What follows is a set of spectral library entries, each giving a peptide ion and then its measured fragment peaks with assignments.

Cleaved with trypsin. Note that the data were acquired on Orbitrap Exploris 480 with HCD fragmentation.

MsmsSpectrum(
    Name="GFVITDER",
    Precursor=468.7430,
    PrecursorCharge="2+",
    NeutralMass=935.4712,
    mz=[120.080, 129.102, 130.086, 136.075, 136.086, 143.117, 145.097, 147.113, 150.669, 155.117, 157.133, 158.092, 159.092, 159.111, 171.112, 171.148, 173.128, 175.118, 177.101, 183.112, 185.128, 185.164, 187.144, 199.108, 199.180, 201.123, 205.096, 207.112, 213.159, 215.139, 221.127, 226.544, 226.574, 230.069, 284.195, 304.161, 310.174, 329.169, 352.294, 448.099, 520.233, 539.281, 560.320, 633.318, 646.382, 652.363, 732.389, 751.431, 822.467, 823.481, 859.867],
    i=[0.97, 0.64, 0.21, 0.69, 0.13, 0.22, 0.09, 0.19, 0.08, 0.09, 0.36, 0.10, 0.14, 0.11, 0.12, 0.12, 0.57, 0.70, 0.40, 0.20, 0.33, 0.25, 0.14, 0.09, 0.13, 0.22, 0.28, 0.13, 0.11, 0.15, 0.08, 1.00, 0.12, 0.10, 0.11, 0.37, 0.11, 0.10, 0.09, 0.15, 0.18, 0.13, 0.09, 0.36, 0.11, 0.18, 0.26, 0.29, 0.22, 0.12, 0.09],
    ann=["imm(F)", "", "", "", "", "", "", "", "", "", "", "y1-NH3+", "", "", "", "", "", "y1+", "a2+", "", "", "", "", "", "", "", "b2+", "", "", "", "", "", "", "", "", "b3+", "", "", "", "", "y4+", "", "", "b6+", "", "", "y6+", "", "", "", ""]
)
Confidence in the match: fairly confident, 90%

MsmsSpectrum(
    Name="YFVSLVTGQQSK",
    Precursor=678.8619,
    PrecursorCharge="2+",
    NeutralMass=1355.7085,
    mz=[120.080, 129.102, 130.086, 136.075, 141.101, 143.117, 147.112, 157.133, 159.076, 159.091, 169.059, 169.096, 169.133, 171.076, 171.112, 171.148, 173.128, 175.118, 183.151, 185.090, 185.128, 185.164, 186.086, 186.123, 187.070, 187.107, 187.144, 199.180, 201.122, 213.085, 213.158, 215.138, 219.113, 226.116, 226.558, 229.118, 234.143, 243.135, 244.133, 246.155, 255.143, 258.106, 272.171, 283.143, 311.139, 344.190, 547.283, 574.328, 648.328, 670.863, 747.394, 748.417, 788.412, 860.477, 915.483, 925.467, 935.487, 947.509, 1002.548, 1012.489, 1046.571, 1059.562, 1098.561, 1114.568],
    i=[0.59, 0.53, 0.12, 1.00, 0.08, 0.13, 0.22, 0.17, 0.09, 0.13, 0.07, 0.09, 0.09, 0.09, 0.17, 0.07, 0.12, 0.38, 0.08, 0.08, 0.12, 0.17, 0.16, 0.08, 0.11, 0.14, 0.11, 0.09, 0.17, 0.08, 0.09, 0.31, 0.07, 0.09, 0.61, 0.08, 0.08, 0.10, 0.09, 0.08, 0.07, 0.07, 0.12, 0.63, 0.39, 0.08, 0.16, 0.07, 0.29, 0.08, 0.24, 0.10, 0.18, 0.11, 0.12, 0.10, 0.15, 0.38, 0.08, 0.09, 0.19, 0.10, 0.08, 0.09],
    ann=["imm(F)", "y1-H2O+", "y1-NH3+", "imm(Y)", "", "", "y1+", "", "TG internal", "", "", "VS-H2O internal", "", "", "", "", "SL-CO internal", "", "", "", "", "LV-CO internal", "GQ internal", "", "", "VS internal", "", "", "SL internal", "", "LV internal", "", "", "", "", "", "y2+", "", "", "", "", "", "", "a2+", "b2+", "y3-H2O+", "y5+", "", "y6+", "", "y7+", "", "", "y8+", "", "", "", "y9+", "", "", "y10+", "", "", ""]
)
Confidence in the match: confident, 99%